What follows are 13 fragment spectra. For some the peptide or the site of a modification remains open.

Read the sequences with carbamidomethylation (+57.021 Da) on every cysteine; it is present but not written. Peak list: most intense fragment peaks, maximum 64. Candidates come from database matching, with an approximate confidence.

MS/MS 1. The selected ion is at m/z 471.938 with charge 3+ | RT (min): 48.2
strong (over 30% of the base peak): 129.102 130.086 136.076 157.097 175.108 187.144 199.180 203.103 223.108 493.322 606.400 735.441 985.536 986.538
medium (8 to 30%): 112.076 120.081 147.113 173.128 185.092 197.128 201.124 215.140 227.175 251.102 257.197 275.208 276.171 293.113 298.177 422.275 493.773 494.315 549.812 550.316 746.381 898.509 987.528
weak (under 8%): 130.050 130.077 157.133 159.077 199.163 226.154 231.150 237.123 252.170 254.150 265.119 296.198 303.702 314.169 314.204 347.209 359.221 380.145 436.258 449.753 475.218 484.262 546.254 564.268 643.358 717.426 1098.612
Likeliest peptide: TTLLSYELAFKK
Estimated probability: 99%
Elemental formula: C67H108N14O19
Theoretical neutral mass: 1412.7915 Da
Species: Homo sapiens
Peak labels: 147.113 y1+ +K; 275.208 y2+ +K; 422.275 y3+ +F; 606.400 y5+ +LA; 303.702 y5++; 735.441 y6+ +E; 898.509 y7+ +Y; 449.753 y7++; 985.536 y8+ +S; 1098.612 y9+ +L; 549.812 y9++; 203.103 b2+ +TT; 129.102 y1-H2O+; 130.086 y1-NH3+; 257.197 y2-H2O+; 717.426 y6-H2O+; 359.221 y6-H2O++; 484.262 y8-H2O++; 185.092 b2-H2O+; 298.177 b3-H2O+; 175.108 a2+; 173.128 internal LS-CO; 187.144 internal TL-CO; 197.128 internal TL-H2O; 199.180 internal LL-CO; 201.124 internal LS; 215.140 internal TL; 223.108 internal SY-CO; 227.175 internal LL; 251.102 internal SY; 265.119 internal YE-CO; 276.171 internal FK; 293.113 internal YE; 296.198 internal LLS-H2O; 314.169 internal ELA; 314.204 internal LLS; 347.209 internal AFK; 380.145 internal SYE; 120.081 immonium F; 136.076 immonium Y; 550.316 y9++ isotope; 986.538 y8+ isotope

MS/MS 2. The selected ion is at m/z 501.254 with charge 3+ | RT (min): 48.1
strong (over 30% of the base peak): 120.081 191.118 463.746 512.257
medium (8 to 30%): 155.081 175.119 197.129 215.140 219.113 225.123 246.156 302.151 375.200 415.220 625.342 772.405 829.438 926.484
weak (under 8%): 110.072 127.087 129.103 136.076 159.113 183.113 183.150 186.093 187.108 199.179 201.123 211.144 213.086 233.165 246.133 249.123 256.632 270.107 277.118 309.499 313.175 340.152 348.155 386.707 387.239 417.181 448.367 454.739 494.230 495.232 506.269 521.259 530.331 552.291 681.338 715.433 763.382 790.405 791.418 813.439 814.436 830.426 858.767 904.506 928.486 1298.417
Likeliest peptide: AFELDPGFIHEAR
Estimated probability: 99%
Elemental formula: C69H100N18O20
Theoretical neutral mass: 1500.7361 Da
Species: Homo sapiens
Peak labels: 175.119 y1+ +R; 246.156 y2+ +A; 375.200 y3+ +E; 512.257 y4+ +H; 256.632 y4++; 625.342 y5+ +I; 313.175 y5++; 772.405 y6+ +F; 386.707 y6++; 829.438 y7+ +G; 415.220 y7++; 926.484 y8+ +P; 463.746 y8++; 521.259 y9++ +D; 219.113 b2+ +AF; 348.155 b3+ +E; 495.232 y4-NH3+; 454.739 y8-H2O++; 191.118 a2+; 127.087 internal PG-CO; 155.081 internal PG; 213.086 internal DP; 249.123 internal FE-CO; 270.107 internal DPG; 277.118 internal FE; 302.151 internal PGF; 552.291 internal PGFIH; 681.338 internal PGFIHE; 110.072 immonium H; 120.081 immonium F

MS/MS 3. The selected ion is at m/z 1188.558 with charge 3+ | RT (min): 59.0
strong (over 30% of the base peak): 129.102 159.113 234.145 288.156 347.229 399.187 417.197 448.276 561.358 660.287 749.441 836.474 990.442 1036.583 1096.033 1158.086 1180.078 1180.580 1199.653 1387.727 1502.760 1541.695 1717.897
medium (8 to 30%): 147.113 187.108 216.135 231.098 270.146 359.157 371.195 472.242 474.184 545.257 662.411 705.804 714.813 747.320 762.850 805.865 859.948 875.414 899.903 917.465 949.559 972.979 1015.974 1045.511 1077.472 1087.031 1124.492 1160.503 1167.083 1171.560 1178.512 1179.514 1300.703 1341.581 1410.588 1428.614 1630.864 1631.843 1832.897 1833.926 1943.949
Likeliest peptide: [+43.0058]-DNALQSGNSQESVTEQDSKDSTYSLSSTLTLSK
Estimated probability: 99%
Elemental formula: C144H235N41O64
Theoretical neutral mass: 3562.6395 Da
Peak labels: 147.113 y1+ +K; 234.145 y2+ +S; 347.229 y3+ +L; 448.276 y4+ +T; 561.358 y5+ +L; 662.411 y6+ +T; 749.441 y7+ +S; 836.474 y8+ +S; 949.559 y9+ +L; 1036.583 y10+ +S; 1199.653 y11+ +Y; 1300.703 y12+ +T; 1387.727 y13+ +S; 1502.760 y14+ +D; 1630.864 y15+ +K; 1717.897 y16+ +S; 1832.897 y17+ +D; 1045.511 y19++ +EQ; 1096.033 y20++ +T; 129.102 y1-H2O+; 216.135 y2-H2O+; 1943.949 y18-NH3+; 1087.031 y20-H2O++; 1180.078 y22-H2O++; 1180.580 y22-NH3++; 159.113 internal SV-CO; 187.108 internal SV; 231.098 internal TE; 270.146 internal SVT-H2O; 288.156 internal SVT; 359.157 internal TEQ; 417.197 internal ESVT; 474.184 internal TEQD

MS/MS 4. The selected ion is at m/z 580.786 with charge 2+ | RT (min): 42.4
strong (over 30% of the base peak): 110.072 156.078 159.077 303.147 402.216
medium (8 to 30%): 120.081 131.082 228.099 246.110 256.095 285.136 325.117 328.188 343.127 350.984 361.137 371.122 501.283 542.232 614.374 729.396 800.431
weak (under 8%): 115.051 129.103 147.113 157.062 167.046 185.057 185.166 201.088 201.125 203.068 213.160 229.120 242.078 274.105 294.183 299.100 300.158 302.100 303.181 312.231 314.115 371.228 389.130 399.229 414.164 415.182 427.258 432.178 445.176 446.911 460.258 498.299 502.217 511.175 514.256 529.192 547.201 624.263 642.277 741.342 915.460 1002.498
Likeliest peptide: TGSDADLVVFH
Estimated probability: 99%
Elemental formula: C51H77N13O18
Theoretical neutral mass: 1159.5510 Da
Species: Homo sapiens
Peak labels: 156.078 y1+ +H; 303.147 y2+ +F; 402.216 y3+ +V; 501.283 y4+ +V; 614.374 y5+ +L; 729.396 y6+ +D; 800.431 y7+ +A; 915.460 y8+ +D; 1002.498 y9+ +S; 159.077 b2+ +TG; 246.110 b3+ +S; 361.137 b4+ +D; 432.178 b5+ +A; 547.201 b6+ +D; 285.136 y2-H2O+; 228.099 b3-H2O+; 343.127 b4-H2O+; 414.164 b5-H2O+; 529.192 b6-H2O+; 642.277 b7-H2O+; 741.342 b8-H2O+; 131.082 a2+; 185.057 internal SD-H2O; 185.166 internal LV-CO; 201.125 internal DL-CO; 203.068 internal SD; 213.160 internal LV; 229.120 internal DL; 256.095 internal SDA-H2O; 274.105 internal SDA; 300.158 internal ADL; 302.100 internal DAD; 312.231 internal LVV; 328.188 internal DLV; 389.130 internal SDAD; 399.229 internal ADLV; 415.182 internal DADL; 427.258 internal DLVV; 110.072 immonium H; 120.081 immonium F

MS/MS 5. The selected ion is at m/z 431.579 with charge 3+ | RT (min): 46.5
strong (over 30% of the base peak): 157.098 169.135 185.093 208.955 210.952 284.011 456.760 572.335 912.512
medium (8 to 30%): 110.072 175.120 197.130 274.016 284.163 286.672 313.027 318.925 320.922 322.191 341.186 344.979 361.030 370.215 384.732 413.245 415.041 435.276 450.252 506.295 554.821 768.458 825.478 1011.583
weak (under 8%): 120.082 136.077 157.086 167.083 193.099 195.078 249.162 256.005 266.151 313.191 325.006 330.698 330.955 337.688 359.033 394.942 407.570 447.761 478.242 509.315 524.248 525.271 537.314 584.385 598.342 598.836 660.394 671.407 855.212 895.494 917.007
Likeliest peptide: PSPVSGPVHLFR
Estimated probability: 99%
Elemental formula: C60H93N17O15
Theoretical neutral mass: 1291.7037 Da
Species: Homo sapiens
Peak labels: 175.120 y1+ +R; 322.191 y2+ +F; 435.276 y3+ +L; 572.335 y4+ +H; 286.672 y4++; 671.407 y5+ +V; 768.458 y6+ +P; 384.732 y6++; 825.478 y7+ +G; 413.245 y7++; 912.512 y8+ +S; 456.760 y8++; 1011.583 y9+ +V; 506.295 y9++; 554.821 y10++ +P; 370.215 y10+++; 598.342 y11++ +S; 185.093 b2+ +PS; 525.271 b6+; 895.494 y8-NH3+; 167.083 b2-H2O+; 157.098 a2+; 169.135 internal PV-CO; 197.130 internal PV; 266.151 internal SPV-H2O; 284.163 internal SPV; 341.186 internal PVSG; 110.072 immonium H; 120.082 immonium F

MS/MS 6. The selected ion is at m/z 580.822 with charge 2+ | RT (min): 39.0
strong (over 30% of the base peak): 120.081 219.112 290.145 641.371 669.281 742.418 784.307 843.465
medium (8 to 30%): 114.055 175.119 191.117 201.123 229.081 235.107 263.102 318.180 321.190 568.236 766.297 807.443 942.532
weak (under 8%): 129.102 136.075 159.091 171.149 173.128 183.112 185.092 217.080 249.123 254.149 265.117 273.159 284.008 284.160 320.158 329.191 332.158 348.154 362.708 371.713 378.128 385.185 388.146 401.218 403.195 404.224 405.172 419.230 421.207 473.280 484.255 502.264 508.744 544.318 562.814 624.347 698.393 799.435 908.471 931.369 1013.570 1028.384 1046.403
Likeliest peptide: FAVTTPAGIQR
Estimated probability: 99%
Elemental formula: C52H85N15O15
Theoretical neutral mass: 1159.6350 Da
Species: Homo sapiens
Peak labels: 175.119 y1+ +R; 473.280 y4+ +GIQ; 544.318 y5+ +A; 641.371 y6+ +P; 321.190 y6++; 742.418 y7+ +T; 371.713 y7++; 843.465 y8+ +T; 942.532 y9+ +V; 1013.570 y10+ +A; 219.112 b2+ +FA; 318.180 b3+ +V; 419.230 b4+ +T; 624.347 y6-NH3+; 362.708 y7-H2O++; 401.218 b4-H2O+; 502.264 b5-H2O+; 191.117 a2+; 173.128 internal VT-CO; 183.112 internal VT-H2O; 201.123 internal VT; 120.081 immonium F

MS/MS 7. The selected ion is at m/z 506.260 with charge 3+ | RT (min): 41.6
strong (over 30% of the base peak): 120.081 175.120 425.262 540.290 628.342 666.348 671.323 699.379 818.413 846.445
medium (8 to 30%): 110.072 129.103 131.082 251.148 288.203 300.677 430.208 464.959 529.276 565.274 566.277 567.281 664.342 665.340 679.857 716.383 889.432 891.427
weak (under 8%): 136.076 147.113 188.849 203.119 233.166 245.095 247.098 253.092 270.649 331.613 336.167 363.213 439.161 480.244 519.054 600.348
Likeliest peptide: SADRVVAFMDHIR
Estimated probability: 99%
Elemental formula: C65H105N21O19S
Theoretical neutral mass: 1515.7616 Da
Peak labels: 175.120 y1+ +R; 288.203 y2+ +I; 425.262 y3+ +H; 540.290 y4+ +D; 270.649 y4++; 671.323 y5+ +M; 336.167 y5++; 818.413 y6+ +F; 889.432 y7+ +A; 679.857 y11++; 430.208 b4+; 529.276 b5+ +V; 628.342 b6+ +V; 699.379 b7+ +A; 846.445 b8+ +F; 480.244 b9-H2O++; 131.082 a2+; 600.348 a6+; 253.092 internal DH; 110.072 immonium H; 120.081 immonium F

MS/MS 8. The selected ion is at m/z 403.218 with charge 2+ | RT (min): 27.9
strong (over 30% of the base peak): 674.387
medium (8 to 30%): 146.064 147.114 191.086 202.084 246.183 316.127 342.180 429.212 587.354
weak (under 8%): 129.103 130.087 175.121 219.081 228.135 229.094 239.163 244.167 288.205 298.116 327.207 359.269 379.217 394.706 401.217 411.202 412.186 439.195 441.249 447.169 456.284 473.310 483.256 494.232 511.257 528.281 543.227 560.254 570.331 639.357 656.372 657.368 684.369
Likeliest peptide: MSNNLVK
Estimated probability: 99%
Elemental formula: C33H60N10O11S
Theoretical neutral mass: 804.4164 Da
Species: Homo sapiens
Peak labels: 147.114 y1+ +K; 246.183 y2+ +V; 359.269 y3+ +L; 473.310 y4+ +N; 587.354 y5+ +N; 674.387 y6+ +S; 219.081 b2+ +MS; 447.169 b4+ +NN; 560.254 b5+ +L; 129.103 y1-H2O+; 130.087 y1-NH3+; 456.284 y4-NH3+; 570.331 y5-NH3+; 656.372 y6-H2O+; 543.227 b5-NH3+; 191.086 a2+; 394.706 precursor-NH3++; 202.084 internal SN; 228.135 internal NL; 229.094 internal NN; 298.116 internal SNN-H2O; 316.127 internal SNN; 327.207 internal NLV; 342.180 internal NNL; 429.212 internal SNNL; 441.249 internal NNLV

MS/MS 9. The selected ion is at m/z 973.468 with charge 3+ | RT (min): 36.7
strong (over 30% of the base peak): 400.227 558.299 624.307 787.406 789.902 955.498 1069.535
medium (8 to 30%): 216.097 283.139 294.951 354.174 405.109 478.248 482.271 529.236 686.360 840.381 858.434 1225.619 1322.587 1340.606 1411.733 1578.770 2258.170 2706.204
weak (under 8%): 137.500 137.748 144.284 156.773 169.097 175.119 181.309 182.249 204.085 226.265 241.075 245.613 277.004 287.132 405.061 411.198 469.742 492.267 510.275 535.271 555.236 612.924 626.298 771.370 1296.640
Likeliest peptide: SQAGANPDVQDGSLPAGGAGVNPATQGTPAGR
Estimated probability: 99%
Elemental formula: C119H192N40O46
Theoretical neutral mass: 2917.3914 Da
Species: Homo sapiens
Peak labels: 175.119 y1+ +R; 400.227 y4+ +PAG; 558.299 y6+ +GT; 686.360 y7+ +Q; 787.406 y8+ +T; 858.434 y9+ +A; 955.498 y10+ +P; 478.248 y10++; 1069.535 y11+ +N; 535.271 y11++; 1225.619 y13+ +GV; 1296.640 y14+ +A; 1578.770 y18+; 789.902 y18++; 216.097 b2+ +SQ; 287.132 b3+ +A; 529.236 b6+ +GAN; 626.298 b7+ +P; 840.381 b9+ +DV; 1340.606 b14+; 469.742 y10-NH3++; 1322.587 b14-H2O+; 169.097 internal PA; 283.139 internal ANP; 354.174 internal PAGGA; 411.198 internal PAGGAG; 555.236 internal PDVQD

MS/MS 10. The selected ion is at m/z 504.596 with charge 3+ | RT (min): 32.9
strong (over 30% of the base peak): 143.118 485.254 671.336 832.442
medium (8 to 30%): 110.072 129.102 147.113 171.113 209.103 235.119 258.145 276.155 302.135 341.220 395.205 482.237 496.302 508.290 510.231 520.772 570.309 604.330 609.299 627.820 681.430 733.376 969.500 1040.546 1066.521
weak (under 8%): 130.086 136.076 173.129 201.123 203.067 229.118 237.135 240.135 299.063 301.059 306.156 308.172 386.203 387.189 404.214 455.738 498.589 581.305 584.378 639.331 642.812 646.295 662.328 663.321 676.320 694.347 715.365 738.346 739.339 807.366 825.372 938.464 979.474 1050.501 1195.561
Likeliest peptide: GLSDVAHVESLQEK
Estimated probability: 99%
Elemental formula: C64H106N18O24
Theoretical neutral mass: 1510.7627 Da
Species: Homo sapiens
Peak labels: 147.113 y1+ +K; 276.155 y2+ +E; 404.214 y3+ +Q; 604.330 y5+ +SL; 733.376 y6+ +E; 832.442 y7+ +V; 969.500 y8+ +H; 485.254 y8++; 1040.546 y9+ +A; 520.772 y9++; 570.309 y10++ +V; 627.820 y11++ +D; 671.336 y12++ +S; 171.113 b2+ +GL; 258.145 b3+ +S; 129.102 y1-H2O+; 130.086 y1-NH3+; 386.203 y3-H2O+; 387.189 y3-NH3+; 715.365 y6-H2O+; 240.135 b3-H2O+; 662.328 b7-H2O+; 143.118 a2+; 498.589 precursor-H2O+++; 173.129 internal LS-CO; 201.123 internal LS; 203.067 internal SD; 209.103 internal AH; 229.118 internal VE; 237.135 internal HV; 302.135 internal SDV; 308.172 internal VAH; 110.072 immonium H

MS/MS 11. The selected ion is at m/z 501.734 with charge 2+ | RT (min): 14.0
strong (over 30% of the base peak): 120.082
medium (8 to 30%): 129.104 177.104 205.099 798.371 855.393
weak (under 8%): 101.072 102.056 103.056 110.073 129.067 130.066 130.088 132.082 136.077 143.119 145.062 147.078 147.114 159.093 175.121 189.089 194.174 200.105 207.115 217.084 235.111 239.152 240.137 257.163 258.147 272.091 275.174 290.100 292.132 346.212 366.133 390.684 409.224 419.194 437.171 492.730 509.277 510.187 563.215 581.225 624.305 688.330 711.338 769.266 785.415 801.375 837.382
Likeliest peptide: FGSSDQFSK
Estimated probability: 99%
Elemental formula: C44H63N11O16
Theoretical neutral mass: 1001.4454 Da
Peak labels: 147.114 y1+ +K; 509.277 y4+ +QFS; 624.305 y5+ +D; 711.338 y6+ +S; 798.371 y7+ +S; 855.393 y8+ +G; 205.099 b2+ +FG; 292.132 b3+ +S; 129.104 y1-H2O+; 130.088 y1-NH3+; 390.684 y7-H2O++; 837.382 y8-H2O+; 419.194 y8-H2O++; 177.104 a2+; 492.730 precursor-H2O++; 145.062 internal GS; 207.115 internal FS-CO; 235.111 internal FS; 272.091 internal SSD-H2O; 290.100 internal SSD; 101.072 immonium Q; 120.082 immonium F

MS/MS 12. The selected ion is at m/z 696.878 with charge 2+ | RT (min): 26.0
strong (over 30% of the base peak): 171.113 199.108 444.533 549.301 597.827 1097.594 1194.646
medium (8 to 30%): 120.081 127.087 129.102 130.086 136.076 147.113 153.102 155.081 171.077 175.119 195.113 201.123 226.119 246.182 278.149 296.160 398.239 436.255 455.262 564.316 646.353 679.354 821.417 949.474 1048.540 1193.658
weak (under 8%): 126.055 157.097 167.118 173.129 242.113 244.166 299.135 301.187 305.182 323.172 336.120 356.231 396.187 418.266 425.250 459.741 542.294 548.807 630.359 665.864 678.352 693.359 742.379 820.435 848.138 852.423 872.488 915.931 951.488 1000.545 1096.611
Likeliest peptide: TPPPQLQ[+0.9840]QQQVK
Estimated probability: 60%
Also possible: TPPPQLQQ[+0.9840]QQVK 15%; TPPPQLQQQ[+0.9840]QVK 15%
Peak labels under the best match: 147.113 y1+ +K; 246.182 y2+ +V; 630.359 y5+ +QQQ; 872.488 y7+ +LQ[+0.9840]; 1000.545 y8+ +Q; 1097.594 y9+ +P; 549.301 y9++; 1194.646 y10+ +P; 597.827 y10++; 646.353 y11++ +P; 199.108 b2+ +TP; 296.160 b3+ +P; 129.102 y1-H2O+; 130.086 y1-NH3+; 356.231 y3-H2O+; 742.379 y6-NH3+; 278.149 b3-H2O+; 171.113 a2+; 167.118 internal PP-CO; 195.113 internal PP; 226.119 internal PQ; 323.172 internal PPQ; 436.255 internal PPQL; 693.359 internal PPQLQ[+0.9840]Q

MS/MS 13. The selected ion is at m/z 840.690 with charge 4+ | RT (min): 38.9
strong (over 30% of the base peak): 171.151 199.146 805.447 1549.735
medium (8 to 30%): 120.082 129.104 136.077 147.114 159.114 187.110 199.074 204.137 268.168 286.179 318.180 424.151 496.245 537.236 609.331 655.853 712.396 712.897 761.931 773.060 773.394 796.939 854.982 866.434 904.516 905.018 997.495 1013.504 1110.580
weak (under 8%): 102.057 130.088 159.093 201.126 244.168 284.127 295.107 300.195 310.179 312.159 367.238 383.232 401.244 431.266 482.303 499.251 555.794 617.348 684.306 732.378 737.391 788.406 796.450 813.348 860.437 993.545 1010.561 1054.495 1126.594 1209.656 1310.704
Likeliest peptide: KPREEQYNSTYRVVSVLTVLHQDWLNGK
Estimated probability: 90%
Elemental formula: C150H235N43O45
Theoretical neutral mass: 3358.7422 Da
Peak labels: 147.114 y1+ +K; 204.137 y2+ +G; 318.180 y3+ +N; 431.266 y4+ +L; 617.348 y5+ +W; 732.378 y6+ +D; 860.437 y7+ +Q; 997.495 y8+ +H; 499.251 y8++; 1110.580 y9+ +L; 555.794 y9++; 1209.656 y10+ +V; 1310.704 y11+ +T; 655.853 y11++; 712.396 y12++ +L; 761.931 y13++ +V; 805.447 y14++ +S; 854.982 y15++ +V; 904.516 y16++ +V; 129.104 y1-H2O+; 130.088 y1-NH3+; 187.110 y2-NH3+; 796.939 y14-NH3++; 268.168 internal VVS-H2O; 286.179 internal VVS; 300.195 internal SVL; 401.244 internal SVLT; 102.057 immonium E; 136.077 immonium Y; 159.093 immonium W; 712.897 y12++ isotope; 905.018 y16++ isotope

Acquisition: The sample was sourced from Homo sapiens. Method used for fragmentation: HCD.